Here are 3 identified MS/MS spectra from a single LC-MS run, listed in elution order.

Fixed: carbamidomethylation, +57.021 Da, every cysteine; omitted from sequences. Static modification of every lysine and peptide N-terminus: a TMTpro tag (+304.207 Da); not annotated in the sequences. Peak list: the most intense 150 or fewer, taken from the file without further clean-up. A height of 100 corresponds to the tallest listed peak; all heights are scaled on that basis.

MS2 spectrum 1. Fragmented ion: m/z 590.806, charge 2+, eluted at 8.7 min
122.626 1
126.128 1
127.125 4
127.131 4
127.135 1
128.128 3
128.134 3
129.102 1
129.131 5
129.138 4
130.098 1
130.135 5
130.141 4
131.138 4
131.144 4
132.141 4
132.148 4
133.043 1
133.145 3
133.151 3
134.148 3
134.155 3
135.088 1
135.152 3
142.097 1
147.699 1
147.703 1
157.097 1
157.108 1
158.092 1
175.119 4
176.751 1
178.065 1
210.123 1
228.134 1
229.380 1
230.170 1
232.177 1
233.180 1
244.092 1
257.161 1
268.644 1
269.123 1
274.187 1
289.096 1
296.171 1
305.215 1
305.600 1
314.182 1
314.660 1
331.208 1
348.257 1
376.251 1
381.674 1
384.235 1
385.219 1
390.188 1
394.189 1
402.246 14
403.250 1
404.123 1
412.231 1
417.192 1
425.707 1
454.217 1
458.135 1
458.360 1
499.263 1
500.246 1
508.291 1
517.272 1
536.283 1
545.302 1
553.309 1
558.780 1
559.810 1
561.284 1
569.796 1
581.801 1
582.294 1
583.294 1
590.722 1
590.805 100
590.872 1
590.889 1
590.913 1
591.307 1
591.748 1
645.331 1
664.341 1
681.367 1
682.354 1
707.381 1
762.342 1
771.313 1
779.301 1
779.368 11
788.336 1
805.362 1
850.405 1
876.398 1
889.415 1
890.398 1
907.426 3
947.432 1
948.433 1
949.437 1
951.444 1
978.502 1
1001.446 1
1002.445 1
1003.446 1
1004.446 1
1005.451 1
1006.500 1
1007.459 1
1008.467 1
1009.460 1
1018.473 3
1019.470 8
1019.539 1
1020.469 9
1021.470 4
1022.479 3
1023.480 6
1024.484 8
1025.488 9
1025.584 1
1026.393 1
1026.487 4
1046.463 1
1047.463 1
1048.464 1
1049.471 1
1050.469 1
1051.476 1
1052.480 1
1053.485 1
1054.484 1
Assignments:
| m/z | ion |
|---|---|
| 175.119 | y1 +R |
| 274.187 | y2 +V |
| 331.208 | y3 +G |
| 402.246 | y4 +A |
| 517.272 | y5 +D |
| 645.331 | y6 +Q |
| 805.362 | y7 +C |
| 376.251 | b1 +A |
| 536.283 | b2 +C |
| 664.341 | b3 +Q |
| 779.368 | b4 +D |
| 850.405 | b5 +A |
| 907.426 | b6 +G |
| 1006.500 | b7 +V |
| 157.108 | y1-H2O |
| 158.092 | y1-NH3 |
| 257.161 | y2-NH3 |
| 314.182 | y3-NH3 |
| 384.235 | y4-H2O |
| 385.219 | y4-NH3 |
| 499.263 | y5-H2O |
| 500.246 | y5-NH3 |
| 314.660 | y6-NH3++ |
| 788.336 | y7-NH3 |
| 762.342 | b4-NH3 |
| 889.415 | b6-H2O |
| 890.398 | b6-NH3 |
| 348.257 | a1 |
| 508.291 | a2 |
| 978.502 | a7 |
| 581.801 | precursor-H2O++ |
| 582.294 | precursor-NH3++ |
| 590.805 | precursor++ |
| 129.102 | int(GV-CO) |
| 157.097 | int(GV) |
| 228.134 | int(AGV) |
| 244.092 | int(QD) |
| 289.096 | int(CQ) |
| 404.123 | int(CQD) |
| 133.043 | immonium C(cam) |
| 305.215 | tag ion |
| 126.128 | tag reporter |
| 127.125 | tag reporter |
| 127.131 | tag reporter |
| 127.135 | tag reporter |
| 128.128 | tag reporter |
| 128.134 | tag reporter |
| 129.131 | tag reporter |
| 129.138 | tag reporter |
| 130.135 | tag reporter |
| 130.141 | tag reporter |
| 131.138 | tag reporter |
| 131.144 | tag reporter |
| 132.141 | tag reporter |
| 132.148 | tag reporter |
| 133.145 | tag reporter |
| 133.151 | tag reporter |
| 134.148 | tag reporter |
| 134.155 | tag reporter |
| 135.152 | tag reporter |
| 403.250 | y4 13C |
Proposed peptides:
1. ACQDAGVR | 0.99

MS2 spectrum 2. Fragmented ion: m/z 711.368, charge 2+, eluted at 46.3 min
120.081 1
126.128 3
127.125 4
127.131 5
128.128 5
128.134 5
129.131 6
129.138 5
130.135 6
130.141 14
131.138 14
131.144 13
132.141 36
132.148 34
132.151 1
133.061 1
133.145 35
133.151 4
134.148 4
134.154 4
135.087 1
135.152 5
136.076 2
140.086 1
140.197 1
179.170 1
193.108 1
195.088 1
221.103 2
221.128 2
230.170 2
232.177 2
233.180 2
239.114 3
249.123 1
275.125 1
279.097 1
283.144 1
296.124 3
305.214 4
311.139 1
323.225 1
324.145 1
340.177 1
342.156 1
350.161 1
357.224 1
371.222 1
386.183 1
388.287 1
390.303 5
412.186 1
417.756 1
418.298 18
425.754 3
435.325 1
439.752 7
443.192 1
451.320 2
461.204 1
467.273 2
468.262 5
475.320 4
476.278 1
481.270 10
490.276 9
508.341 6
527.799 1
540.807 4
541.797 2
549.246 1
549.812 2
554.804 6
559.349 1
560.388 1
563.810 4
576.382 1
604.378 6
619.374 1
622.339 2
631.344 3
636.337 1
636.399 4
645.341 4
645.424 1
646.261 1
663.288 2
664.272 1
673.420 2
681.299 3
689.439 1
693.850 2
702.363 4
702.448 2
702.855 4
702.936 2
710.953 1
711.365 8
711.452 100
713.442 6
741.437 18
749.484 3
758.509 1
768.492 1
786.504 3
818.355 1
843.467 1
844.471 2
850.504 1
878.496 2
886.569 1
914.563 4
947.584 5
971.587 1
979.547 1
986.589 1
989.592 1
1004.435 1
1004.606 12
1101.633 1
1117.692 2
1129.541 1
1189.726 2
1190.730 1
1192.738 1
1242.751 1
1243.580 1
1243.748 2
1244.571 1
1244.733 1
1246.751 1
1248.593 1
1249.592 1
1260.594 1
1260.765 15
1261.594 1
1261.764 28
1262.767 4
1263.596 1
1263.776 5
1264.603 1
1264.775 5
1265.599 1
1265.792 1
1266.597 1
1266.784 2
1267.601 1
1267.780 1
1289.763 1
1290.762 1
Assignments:
| m/z | ion |
|---|---|
| 296.124 | y2 +YN |
| 443.192 | y3 +F |
| 681.299 | y5 +HT |
| 818.355 | y6 +H |
| 1004.435 | y7 +W |
| 418.298 | b1 +I |
| 604.378 | b2 +W |
| 741.437 | b3 +H |
| 878.496 | b4 +H |
| 439.752 | b4++ |
| 979.547 | b5 +T |
| 490.276 | b5++ |
| 563.810 | b6++ +F |
| 645.341 | b7++ +Y |
| 279.097 | y2-NH3 |
| 663.288 | y5-H2O |
| 664.272 | y5-NH3 |
| 481.270 | b5-H2O++ |
| 554.804 | b6-H2O++ |
| 636.337 | b7-H2O++ |
| 390.303 | a1 |
| 576.382 | a2 |
| 713.442 | a3 |
| 850.504 | a4 |
| 702.363 | precursor-H2O++ |
| 702.855 | precursor-NH3++ |
| 711.365 | precursor++ |
| 386.183 | int(HTF) |
| 412.186 | int(TFY) |
| 461.204 | int(WHH) |
| 549.246 | int(HTFY) |
| 120.081 | immonium F |
| 136.076 | immonium Y |
| 305.214 | tag ion |
| 126.128 | tag reporter |
| 127.125 | tag reporter |
| 127.131 | tag reporter |
| 128.128 | tag reporter |
| 128.134 | tag reporter |
| 129.131 | tag reporter |
| 129.138 | tag reporter |
| 130.135 | tag reporter |
| 130.141 | tag reporter |
| 131.138 | tag reporter |
| 131.144 | tag reporter |
| 132.141 | tag reporter |
| 132.148 | tag reporter |
| 132.151 | tag reporter |
| 133.145 | tag reporter |
| 133.151 | tag reporter |
| 134.148 | tag reporter |
| 134.154 | tag reporter |
| 135.152 | tag reporter |
Proposed peptides:
1. IWHHTFYN | 0.99

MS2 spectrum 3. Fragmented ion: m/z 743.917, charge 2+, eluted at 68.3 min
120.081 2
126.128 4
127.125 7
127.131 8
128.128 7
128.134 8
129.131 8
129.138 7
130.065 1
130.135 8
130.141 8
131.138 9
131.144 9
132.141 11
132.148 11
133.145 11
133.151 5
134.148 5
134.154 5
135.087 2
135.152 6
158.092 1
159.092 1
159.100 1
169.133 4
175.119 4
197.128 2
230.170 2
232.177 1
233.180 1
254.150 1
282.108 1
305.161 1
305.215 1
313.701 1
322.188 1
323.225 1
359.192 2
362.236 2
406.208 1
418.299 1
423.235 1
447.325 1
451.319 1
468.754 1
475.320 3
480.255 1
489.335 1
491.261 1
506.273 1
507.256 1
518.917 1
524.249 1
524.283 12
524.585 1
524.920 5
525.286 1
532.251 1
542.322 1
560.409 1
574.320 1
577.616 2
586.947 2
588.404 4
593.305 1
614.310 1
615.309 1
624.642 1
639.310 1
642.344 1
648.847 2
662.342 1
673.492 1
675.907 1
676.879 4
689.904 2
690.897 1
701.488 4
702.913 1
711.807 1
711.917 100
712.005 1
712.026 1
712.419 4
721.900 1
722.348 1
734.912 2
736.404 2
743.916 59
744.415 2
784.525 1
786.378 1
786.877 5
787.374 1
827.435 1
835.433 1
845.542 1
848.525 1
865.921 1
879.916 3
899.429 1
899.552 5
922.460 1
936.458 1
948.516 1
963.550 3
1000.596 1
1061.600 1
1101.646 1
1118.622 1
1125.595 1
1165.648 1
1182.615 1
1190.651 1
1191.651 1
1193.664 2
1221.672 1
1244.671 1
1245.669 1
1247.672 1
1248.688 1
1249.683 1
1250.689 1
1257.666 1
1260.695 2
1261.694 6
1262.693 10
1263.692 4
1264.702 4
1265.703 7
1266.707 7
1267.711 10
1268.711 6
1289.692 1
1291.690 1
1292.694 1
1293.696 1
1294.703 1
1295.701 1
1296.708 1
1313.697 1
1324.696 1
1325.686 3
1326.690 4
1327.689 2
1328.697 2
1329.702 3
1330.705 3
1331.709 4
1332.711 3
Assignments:
| m/z | ion |
|---|---|
| 175.119 | y1 +R |
| 322.188 | y2 +F |
| 423.235 | y3 +T |
| 524.283 | y4 +T |
| 639.310 | y5 +D |
| 899.429 | y7 +LM[Oxidation] |
| 1125.595 | y9 +LL |
| 362.236 | b1 +G |
| 475.320 | b2 +L |
| 588.404 | b3 +L |
| 701.488 | b4 +L |
| 848.525 | b5 +M[Oxidation] |
| 963.550 | b6 +D |
| 1165.648 | b8 +TT |
| 158.092 | y1-NH3 |
| 305.161 | y2-NH3 |
| 406.208 | y3-NH3 |
| 506.273 | y4-H2O |
| 507.256 | y4-NH3 |
| 722.348 | y6-CH4SO |
| 835.433 | y7-CH4SO |
| 948.516 | y8-CH4SO |
| 1061.600 | y9-CH4SO |
| 784.525 | b5-CH4SO |
| 899.552 | b6-CH4SO |
| 1000.596 | b7-CH4SO |
| 1101.646 | b8-CH4SO |
| 447.325 | a2 |
| 560.409 | a3 |
| 673.492 | a4 |
| 711.917 | precursor-CH4SO++ |
| 734.912 | precursor-H2O++ |
| 743.916 | precursor++ |
| 120.081 | immonium F |
| 305.215 | tag ion |
| 126.128 | tag reporter |
| 127.125 | tag reporter |
| 127.131 | tag reporter |
| 128.128 | tag reporter |
| 128.134 | tag reporter |
| 129.131 | tag reporter |
| 129.138 | tag reporter |
| 130.135 | tag reporter |
| 130.141 | tag reporter |
| 131.138 | tag reporter |
| 131.144 | tag reporter |
| 132.141 | tag reporter |
| 132.148 | tag reporter |
| 133.145 | tag reporter |
| 133.151 | tag reporter |
| 134.148 | tag reporter |
| 134.154 | tag reporter |
| 135.152 | tag reporter |
| 525.286 | y4 13C |
| 712.419 | precursor-CH4SO++ 13C |
| 744.415 | precursor++ 13C |
Proposed peptides:
1. GLLLM[Oxidation]DTTFR | 0.99

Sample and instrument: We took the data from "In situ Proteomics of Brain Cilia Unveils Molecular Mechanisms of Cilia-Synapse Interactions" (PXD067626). The material is from Mus musculus. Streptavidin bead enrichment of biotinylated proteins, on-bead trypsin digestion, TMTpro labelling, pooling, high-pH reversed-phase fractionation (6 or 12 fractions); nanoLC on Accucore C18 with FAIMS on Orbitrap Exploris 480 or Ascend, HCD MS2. Sample details: extract: streptavidin-enriched biotinylated proteins; fraction: fraction 10. Proteins were digested with trypsin. How were the ions fragmented? By HCD.